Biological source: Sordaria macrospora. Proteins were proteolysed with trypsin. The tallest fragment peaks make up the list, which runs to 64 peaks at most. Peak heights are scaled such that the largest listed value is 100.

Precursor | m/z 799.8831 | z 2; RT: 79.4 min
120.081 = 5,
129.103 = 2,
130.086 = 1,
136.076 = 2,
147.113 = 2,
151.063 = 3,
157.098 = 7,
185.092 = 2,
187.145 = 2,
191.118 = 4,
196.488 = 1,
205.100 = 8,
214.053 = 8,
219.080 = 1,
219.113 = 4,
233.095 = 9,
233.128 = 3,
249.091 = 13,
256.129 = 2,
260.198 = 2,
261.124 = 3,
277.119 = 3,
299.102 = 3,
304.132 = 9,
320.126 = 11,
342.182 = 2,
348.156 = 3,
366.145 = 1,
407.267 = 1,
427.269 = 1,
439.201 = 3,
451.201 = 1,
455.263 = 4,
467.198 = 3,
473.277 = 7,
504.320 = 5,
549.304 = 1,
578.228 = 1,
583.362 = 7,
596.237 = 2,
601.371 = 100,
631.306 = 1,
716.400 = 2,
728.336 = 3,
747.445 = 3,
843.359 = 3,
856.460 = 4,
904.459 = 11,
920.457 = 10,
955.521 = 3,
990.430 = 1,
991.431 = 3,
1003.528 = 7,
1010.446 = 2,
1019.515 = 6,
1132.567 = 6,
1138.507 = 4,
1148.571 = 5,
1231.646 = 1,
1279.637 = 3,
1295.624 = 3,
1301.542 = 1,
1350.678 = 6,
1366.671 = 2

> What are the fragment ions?
- y1 +K, 147.113
- y2 +L, 260.198
- y3 +F, 407.267
- y4 +P, 504.320
- y5 +P, 601.371
- y6 +D, 716.400
- y8 +GM, 904.459
- y9 +V, 1003.528
- y10 +E, 1132.567
- y11 +F, 1279.637
- y12 +A, 1350.678
- b2 +TM(+15.99), 249.091
- b3 +A, 320.126
- b4 +F, 467.198
- b5 +E, 596.237
- y1-H2O, 129.103
- y1-NH3, 130.086
- b2-CH4SO, 185.092
- b3-CH4SO, 256.129
- b5-H2O, 578.228
- b6-CH4SO, 631.306
- a4, 439.201
- internal VG, 157.098
- internal AF-CO, 191.118
- internal M(+15.99)A, 219.080
- internal AF, 219.113
- internal FE, 277.119
- internal PPF, 342.182
- internal AFE, 348.156
- internal PPFL, 455.263
- Imm-F, 120.081

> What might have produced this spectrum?
1. TM(+15.99)AFEVGMDPPFLK (secure, 99%)

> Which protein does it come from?
Phosphoketolase (SMACR_06396, A0A8S8ZI62), residues 790 to 803.

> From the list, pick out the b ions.
b2, b3, b4 and b5.